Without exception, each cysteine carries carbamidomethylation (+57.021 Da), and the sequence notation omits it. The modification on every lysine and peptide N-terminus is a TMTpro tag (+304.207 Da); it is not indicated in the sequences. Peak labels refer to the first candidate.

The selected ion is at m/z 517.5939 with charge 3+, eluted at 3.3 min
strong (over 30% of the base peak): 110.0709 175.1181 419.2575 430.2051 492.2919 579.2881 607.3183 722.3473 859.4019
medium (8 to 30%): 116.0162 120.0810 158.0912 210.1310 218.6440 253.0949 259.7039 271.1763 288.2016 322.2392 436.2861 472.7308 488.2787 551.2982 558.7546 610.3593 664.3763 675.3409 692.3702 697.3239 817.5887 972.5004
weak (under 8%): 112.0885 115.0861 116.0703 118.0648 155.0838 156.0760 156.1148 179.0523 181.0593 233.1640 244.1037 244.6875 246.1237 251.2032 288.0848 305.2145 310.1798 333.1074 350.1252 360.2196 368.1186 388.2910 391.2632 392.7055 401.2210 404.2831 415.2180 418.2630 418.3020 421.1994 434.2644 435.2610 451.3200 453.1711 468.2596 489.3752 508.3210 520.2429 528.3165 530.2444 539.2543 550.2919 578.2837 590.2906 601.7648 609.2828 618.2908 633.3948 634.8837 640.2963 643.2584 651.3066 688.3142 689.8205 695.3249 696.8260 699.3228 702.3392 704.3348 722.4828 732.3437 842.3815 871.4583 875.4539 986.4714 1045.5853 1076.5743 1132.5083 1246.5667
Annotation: 110.0709 (imm(H)), 120.0810 (imm(F)), 158.0912 (y1-NH3+), 175.1181 (y1+), 253.0949 (int(HD)), 271.1763 (y2-NH3+), 288.2016 (y2+), 305.2145 (intact tag), 368.1186 (int(HDD)), 391.2632 (a1+), 415.2180 (b4++), 419.2575 (b1+), 421.1994 (y7-H2O++), 430.2051 (y7++), 472.7308 (b5++), 492.2919 (y4+), 530.2444 (b6++), 558.7546 (b7++), 579.2881 (b2+), 590.2906 (y5-NH3+), 607.3183 (y5+), 664.3763 (a3+), 675.3409 (b3-NH3+), 692.3702 (b3+), 704.3348 (y6-H2O+), 722.3473 (y6+), 842.3815 (y7-NH3+), 859.4019 (y7+), 1132.5083 (y9+)
Best hit: NCLHDDGFLR (prob. 0.99)
Formula: C60[13C]7H104N18[15N]2O20S; Intensity explained: 63%; Bonds covered: 9 of 9; Species: Homo sapiens; Neutral mass: 1549.760 Da

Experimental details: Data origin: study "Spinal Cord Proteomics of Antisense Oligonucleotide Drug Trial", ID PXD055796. The material is from Homo sapiens. enzyme=trypsin. Run on Orbitrap Astral, fragmented with HCD.